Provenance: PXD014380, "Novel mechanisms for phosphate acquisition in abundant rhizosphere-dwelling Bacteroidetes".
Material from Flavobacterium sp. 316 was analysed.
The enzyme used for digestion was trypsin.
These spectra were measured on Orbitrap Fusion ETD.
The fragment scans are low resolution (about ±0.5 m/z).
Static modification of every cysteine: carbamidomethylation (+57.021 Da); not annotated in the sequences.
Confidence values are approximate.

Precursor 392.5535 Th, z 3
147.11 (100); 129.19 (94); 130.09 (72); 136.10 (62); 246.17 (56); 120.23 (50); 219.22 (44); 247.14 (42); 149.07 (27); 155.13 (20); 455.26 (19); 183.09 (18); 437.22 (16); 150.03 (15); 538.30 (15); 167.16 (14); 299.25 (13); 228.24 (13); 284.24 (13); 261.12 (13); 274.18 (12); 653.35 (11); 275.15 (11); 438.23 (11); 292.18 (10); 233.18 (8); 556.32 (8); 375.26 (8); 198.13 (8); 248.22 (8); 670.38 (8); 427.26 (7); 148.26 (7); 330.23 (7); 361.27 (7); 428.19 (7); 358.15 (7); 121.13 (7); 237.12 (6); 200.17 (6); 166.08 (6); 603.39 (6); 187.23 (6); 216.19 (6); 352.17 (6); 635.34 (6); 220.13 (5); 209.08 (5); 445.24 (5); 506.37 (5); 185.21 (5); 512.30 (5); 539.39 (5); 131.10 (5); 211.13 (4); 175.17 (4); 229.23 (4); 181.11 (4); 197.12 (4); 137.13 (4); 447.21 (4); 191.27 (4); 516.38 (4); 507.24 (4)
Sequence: KYYTNIFVK (confidence 0.99)
PTMs: none | Calculated monoisotopic mass: 1174.6386 Da | Precursor mass error: +0.0 ppm | Explained intensity: 49% | Precursor neutral mass: 1174.639 Da
Ion assignments: 147.11 -> y1 | 129.19 -> y1-H2O | 136.10 -> imm. Y | 246.17 -> y2 | 120.23 -> imm. F | 455.26 -> b3 | 437.22 -> b3-H2O | 538.30 -> b4-H2O | 228.24 -> b3++ or y2-H2O | 274.18 -> b2-H2O | 292.18 -> b2 | 556.32 -> b4 | 670.38 -> b5 | 427.26 -> a3 | 361.27 -> y6++ | 506.37 -> y4 | 539.39 -> b4-H2O isotope